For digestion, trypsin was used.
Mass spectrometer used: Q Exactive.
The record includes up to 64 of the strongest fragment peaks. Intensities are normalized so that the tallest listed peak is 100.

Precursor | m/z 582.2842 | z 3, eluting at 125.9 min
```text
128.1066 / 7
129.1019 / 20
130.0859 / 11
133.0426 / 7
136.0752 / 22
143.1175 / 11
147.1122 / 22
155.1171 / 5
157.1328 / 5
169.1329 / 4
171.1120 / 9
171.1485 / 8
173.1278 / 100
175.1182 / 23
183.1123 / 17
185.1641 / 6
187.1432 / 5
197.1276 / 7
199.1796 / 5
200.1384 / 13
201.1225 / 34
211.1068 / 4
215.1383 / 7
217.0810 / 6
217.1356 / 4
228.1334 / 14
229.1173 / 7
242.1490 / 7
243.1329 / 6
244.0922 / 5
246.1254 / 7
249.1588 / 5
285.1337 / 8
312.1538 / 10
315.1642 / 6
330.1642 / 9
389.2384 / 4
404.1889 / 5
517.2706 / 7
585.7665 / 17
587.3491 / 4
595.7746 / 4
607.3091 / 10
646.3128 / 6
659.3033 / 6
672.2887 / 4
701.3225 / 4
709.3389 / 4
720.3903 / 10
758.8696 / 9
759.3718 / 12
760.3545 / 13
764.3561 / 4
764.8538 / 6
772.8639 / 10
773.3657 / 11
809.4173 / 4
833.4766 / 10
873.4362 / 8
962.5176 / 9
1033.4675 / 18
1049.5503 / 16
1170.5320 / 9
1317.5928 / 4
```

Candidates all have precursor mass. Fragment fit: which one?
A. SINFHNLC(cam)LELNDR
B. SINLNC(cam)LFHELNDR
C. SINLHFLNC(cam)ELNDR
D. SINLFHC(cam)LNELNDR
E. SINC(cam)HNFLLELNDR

Candidate D, SINLFHC(cam)LNELNDR.

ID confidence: very high
Peaks accounted for:
133.0426 → imm. C(cam)
173.1278 → a2
175.1182 → y1
183.1123 → b2-H2O
200.1384 → internal-IN-CO
201.1225 → b2
215.1383 → internal-EL-CO
228.1334 → internal-IN
243.1329 → internal-EL
244.0922 → internal-NE
285.1337 → internal-FH
315.1642 → b3
404.1889 → y3
517.2706 → y4
585.7665 → y9²⁺
646.3128 → y5
659.3033 → y10²⁺
760.3545 → y6
764.3561 → y12-NH3²⁺
764.8538 → y12-NH3²⁺+i
772.8639 → y12²⁺
773.3657 → y12²⁺+i
873.4362 → y7
1033.4675 → y8
1170.5320 → y9
1317.5928 → y10
Probably mixed in: ISELLSMLEK (2+, m/z 581.82): y1 147.1122, b3 330.1642, y3 389.2384, y5 607.3091, y6 720.3903, y7 833.4766, y8 962.5176, y9 1049.5503